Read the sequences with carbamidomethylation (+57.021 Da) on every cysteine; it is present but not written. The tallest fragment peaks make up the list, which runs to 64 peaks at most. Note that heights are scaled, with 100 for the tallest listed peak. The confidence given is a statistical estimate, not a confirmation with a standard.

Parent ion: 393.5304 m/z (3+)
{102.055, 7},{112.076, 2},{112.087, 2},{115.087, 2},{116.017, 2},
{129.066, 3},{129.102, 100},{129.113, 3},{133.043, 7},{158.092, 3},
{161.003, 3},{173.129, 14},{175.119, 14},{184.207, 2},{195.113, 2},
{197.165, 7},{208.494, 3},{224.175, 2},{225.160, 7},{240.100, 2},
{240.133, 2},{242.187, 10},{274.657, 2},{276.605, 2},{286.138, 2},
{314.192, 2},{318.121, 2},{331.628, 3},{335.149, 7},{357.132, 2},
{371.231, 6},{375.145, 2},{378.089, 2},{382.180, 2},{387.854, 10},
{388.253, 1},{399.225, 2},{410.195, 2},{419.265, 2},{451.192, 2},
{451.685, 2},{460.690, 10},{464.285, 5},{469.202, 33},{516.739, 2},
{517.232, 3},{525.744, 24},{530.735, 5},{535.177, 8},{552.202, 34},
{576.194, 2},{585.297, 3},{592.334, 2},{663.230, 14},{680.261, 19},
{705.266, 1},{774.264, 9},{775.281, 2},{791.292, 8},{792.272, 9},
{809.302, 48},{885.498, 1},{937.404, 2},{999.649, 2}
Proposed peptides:
1. KLKEQCGCR, 0.99
Intensity explained: 61%
Cleavages seen: 7 of 8
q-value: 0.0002
Protein match: UDP-glucose 4-epimerase (GALE, Q14376)
Observed mass: 1177.569 Da
Order not shown by the fragments: C6-G7
Annotated peaks:
mz,ion
175.119,y1
335.149,y2
552.202,y4
276.605,y4++
680.261,y5
809.302,y6
937.404,y7
469.202,y7++
525.744,y8++
242.187,b2
314.192,b5++
158.092,y1-NH3
318.121,y2-NH3
375.145,y3-NH3
535.177,y4-NH3
663.230,y5-NH3
791.292,y6-H2O
792.272,y6-NH3
460.690,y7-NH3++
516.739,y8-H2O++
517.232,y8-NH3++
224.175,b2-H2O
225.160,b2-NH3
387.854,parent-NH3+++
371.231,internal-LKE
378.089,internal-CGC
102.055,immonium E
112.087,immonium R-NH3
129.113,immonium R
133.043,immonium C(cam)

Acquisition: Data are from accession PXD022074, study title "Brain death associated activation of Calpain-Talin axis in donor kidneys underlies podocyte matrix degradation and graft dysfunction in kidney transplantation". The analysed material came from Homo sapiens. Protease: trypsin. The mass spectrometer used for acquisition was Q Exactive HF.